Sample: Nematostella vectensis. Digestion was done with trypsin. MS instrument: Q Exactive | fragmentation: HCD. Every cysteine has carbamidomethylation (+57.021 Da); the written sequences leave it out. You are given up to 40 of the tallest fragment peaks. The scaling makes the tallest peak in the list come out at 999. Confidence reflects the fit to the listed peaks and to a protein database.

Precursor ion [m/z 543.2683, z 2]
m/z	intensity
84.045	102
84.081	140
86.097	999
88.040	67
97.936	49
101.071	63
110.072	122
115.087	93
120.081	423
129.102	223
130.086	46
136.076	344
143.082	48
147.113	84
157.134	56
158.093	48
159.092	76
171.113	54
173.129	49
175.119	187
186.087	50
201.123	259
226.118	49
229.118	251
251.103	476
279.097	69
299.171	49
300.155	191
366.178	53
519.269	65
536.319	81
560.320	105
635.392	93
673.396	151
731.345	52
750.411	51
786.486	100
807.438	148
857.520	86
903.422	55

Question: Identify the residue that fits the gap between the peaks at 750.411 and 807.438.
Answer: Observed difference: 57.027. Matching residue: glycine (G). Residue mass: 57.021.

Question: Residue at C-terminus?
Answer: R, that is, arginine.

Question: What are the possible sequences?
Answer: DYGDVFTLR (almost certain)

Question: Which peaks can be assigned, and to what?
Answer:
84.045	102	?
84.081	140	?
86.097	999	L/I immonium
88.040	67	a1
97.936	49	?
101.071	63	?
110.072	122	?
115.087	93	?
120.081	423	F immonium
129.102	223	?
130.086	46	?
136.076	344	Y immonium
143.082	48	?
147.113	84	?
157.134	56	?
158.093	48	y1-NH3
159.092	76	?
171.113	54	?
173.129	49	?
175.119	187	y1
186.087	50	?
201.123	259	?
226.118	49	?
229.118	251	?
251.103	476	a2
279.097	69	b2
299.171	49	?
300.155	191	?
366.178	53	?
519.269	65	?
536.319	81	y4
560.320	105	?
635.392	93	y5
673.396	151	?
731.345	52	?
750.411	51	y6
786.486	100	?
807.438	148	y7
857.520	86	?
903.422	55	?